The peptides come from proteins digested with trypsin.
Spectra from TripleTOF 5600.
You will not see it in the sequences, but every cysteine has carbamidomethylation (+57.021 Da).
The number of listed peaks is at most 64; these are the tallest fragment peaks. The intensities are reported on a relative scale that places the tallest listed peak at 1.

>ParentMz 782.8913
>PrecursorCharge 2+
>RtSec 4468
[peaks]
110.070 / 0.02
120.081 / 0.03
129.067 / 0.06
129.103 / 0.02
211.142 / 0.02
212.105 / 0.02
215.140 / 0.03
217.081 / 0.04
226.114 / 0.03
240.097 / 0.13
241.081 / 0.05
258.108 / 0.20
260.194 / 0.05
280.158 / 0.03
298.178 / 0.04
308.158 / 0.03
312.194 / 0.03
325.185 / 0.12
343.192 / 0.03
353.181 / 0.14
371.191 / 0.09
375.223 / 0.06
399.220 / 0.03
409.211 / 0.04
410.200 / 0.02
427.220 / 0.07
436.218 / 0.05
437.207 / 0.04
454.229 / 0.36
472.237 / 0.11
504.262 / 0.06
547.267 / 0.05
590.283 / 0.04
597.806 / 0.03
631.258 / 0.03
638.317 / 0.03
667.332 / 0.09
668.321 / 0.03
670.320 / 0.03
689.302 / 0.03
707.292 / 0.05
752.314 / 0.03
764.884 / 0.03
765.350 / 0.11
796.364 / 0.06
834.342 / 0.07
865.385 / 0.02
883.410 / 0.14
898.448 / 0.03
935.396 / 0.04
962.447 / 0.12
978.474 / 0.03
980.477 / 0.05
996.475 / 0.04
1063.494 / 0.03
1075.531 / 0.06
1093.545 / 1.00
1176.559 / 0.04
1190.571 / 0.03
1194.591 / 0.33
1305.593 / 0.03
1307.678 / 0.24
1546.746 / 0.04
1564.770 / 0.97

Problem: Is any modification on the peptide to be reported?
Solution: No, there is none to report.

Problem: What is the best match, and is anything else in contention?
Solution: EQITPLSEYEDKL - firm, 99%

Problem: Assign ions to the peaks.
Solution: PL internal = 211.142, IT internal = 215.140, SE internal = 217.081, b2-H2O = 240.097, b2-NH3 = 241.081, b2 = 258.108, y2 = 260.194, PLS internal = 298.178, ITP internal = 312.194, a3 = 343.192, b3-H2O = 353.181, b3 = 371.191, y3 = 375.223, TPLS internal = 399.220, PLSE internal = 427.220, b4-H2O = 454.229, b4 = 472.237, y4 = 504.262, y9^2+ = 547.267, PLSEY internal = 590.283, y10^2+ = 597.806, y5 = 667.332, y6 = 796.364, y7-H2O = 865.385, y7 = 883.410, b8 = 898.448, y8-H2O = 978.474, y8 = 996.475, y9-H2O = 1075.531, y9 = 1093.545, y10-H2O = 1176.559, b10 = 1190.571, y10 = 1194.591, b11 = 1305.593, y11 = 1307.678, precursor = 1564.770